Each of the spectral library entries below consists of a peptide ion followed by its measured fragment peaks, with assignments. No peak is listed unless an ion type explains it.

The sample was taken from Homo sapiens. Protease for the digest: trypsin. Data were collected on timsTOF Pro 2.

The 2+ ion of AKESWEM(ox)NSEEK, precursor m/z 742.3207
329.183	23	b(3)
492.225	13	y(4)
606.266	34	y(5)
753.295	19	y(6)
882.343	50	y(7)
1068.412	32	y(8)
1155.468	45	y(9)
1208.485	16	b(10)
1284.502	100	y(10)
1412.584	78	y(11)
Certainty: confident